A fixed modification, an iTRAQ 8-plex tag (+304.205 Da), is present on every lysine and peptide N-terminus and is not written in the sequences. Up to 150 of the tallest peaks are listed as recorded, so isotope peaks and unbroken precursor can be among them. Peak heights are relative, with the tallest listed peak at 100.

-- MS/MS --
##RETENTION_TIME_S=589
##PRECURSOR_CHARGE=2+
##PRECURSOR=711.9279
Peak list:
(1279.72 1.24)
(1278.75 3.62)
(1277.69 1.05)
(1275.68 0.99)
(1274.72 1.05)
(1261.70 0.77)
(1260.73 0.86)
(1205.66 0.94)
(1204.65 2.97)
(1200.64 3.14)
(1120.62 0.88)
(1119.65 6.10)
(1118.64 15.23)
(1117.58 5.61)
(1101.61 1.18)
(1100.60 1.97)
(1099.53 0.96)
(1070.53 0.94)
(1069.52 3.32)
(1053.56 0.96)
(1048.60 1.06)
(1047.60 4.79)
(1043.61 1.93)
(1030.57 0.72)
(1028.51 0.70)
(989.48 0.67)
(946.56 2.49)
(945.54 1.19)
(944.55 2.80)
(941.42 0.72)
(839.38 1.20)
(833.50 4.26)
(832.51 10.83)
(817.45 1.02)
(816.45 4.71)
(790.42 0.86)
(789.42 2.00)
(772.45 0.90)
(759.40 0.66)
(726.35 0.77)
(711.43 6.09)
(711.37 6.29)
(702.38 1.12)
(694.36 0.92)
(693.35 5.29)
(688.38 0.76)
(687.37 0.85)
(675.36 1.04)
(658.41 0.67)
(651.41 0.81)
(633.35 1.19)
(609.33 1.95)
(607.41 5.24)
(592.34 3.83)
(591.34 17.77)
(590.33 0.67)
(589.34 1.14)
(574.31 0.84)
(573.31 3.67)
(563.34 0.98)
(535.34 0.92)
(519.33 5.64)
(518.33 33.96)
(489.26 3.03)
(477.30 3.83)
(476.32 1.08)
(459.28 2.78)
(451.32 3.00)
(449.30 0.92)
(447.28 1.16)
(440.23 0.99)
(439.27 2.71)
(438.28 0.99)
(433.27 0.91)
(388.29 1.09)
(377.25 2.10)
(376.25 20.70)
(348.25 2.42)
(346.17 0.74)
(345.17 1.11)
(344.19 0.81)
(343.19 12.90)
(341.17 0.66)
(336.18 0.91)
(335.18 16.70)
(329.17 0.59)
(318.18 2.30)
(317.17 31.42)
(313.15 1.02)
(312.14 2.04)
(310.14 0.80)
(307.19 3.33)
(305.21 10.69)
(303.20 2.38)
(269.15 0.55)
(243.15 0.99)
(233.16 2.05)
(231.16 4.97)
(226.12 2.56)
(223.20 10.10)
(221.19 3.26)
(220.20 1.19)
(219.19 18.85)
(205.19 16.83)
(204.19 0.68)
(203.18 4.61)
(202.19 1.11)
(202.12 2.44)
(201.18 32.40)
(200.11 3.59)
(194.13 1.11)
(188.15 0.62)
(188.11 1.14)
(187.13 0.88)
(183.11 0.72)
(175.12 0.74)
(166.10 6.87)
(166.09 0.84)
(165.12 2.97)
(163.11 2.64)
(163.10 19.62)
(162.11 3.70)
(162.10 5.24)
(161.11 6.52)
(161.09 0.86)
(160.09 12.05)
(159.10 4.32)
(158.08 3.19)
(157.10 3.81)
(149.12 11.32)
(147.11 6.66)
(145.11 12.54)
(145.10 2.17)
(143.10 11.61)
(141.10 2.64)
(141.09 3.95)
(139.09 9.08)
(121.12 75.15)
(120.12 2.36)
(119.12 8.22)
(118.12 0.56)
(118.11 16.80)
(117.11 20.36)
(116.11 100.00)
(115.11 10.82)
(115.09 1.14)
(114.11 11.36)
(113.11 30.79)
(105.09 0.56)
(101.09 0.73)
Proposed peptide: ATNPQKVG (0.90)
Elemental formula: C48[13C]14H107N17[15N]2O18; Calculated monoisotopic mass: 1421.8452 Da; Backbone bonds with an ion: 5 of 7; Order not shown by the fragments: K6-G8
Fragment ions: 607.41 -> y3, 832.51 -> y5, 946.56 -> y6, 1047.60 -> y7, 376.25 -> b1, 477.30 -> b2, 591.34 -> b3, 688.38 -> b4, 816.45 -> b5, 157.10 -> y2-18, 1030.57 -> y7-17, 459.28 -> b2-18, 348.25 -> a1, 449.30 -> a2, 563.34 -> a3, 305.21 -> cleaved tag, 113.11 -> reporter ion, 114.11 -> reporter ion, 115.11 -> reporter ion, 116.11 -> reporter ion, 117.11 -> reporter ion, 118.11 -> reporter ion, 118.12 -> reporter ion, 119.12 -> reporter ion, 120.12 -> reporter ion, 121.12 -> reporter ion, 377.25 -> b1 isotope, 592.34 -> b3 isotope, 817.45 -> b5 isotope, 1048.60 -> y7 isotope

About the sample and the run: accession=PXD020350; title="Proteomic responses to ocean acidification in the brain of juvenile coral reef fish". Organism of origin: Acanthochromis polyacanthus. Experimental condition: material: whole brain; time: juvenile, 5 weeks old; extract: protein, tryptic peptides, SCX fractionated; mixed channels: control and elevated CO2 (short-term, long-term, inter-generational) for sensitive and tolerant parental phenotypes. Proteolysis was carried out with trypsin. Instrument | Q Exactive HF.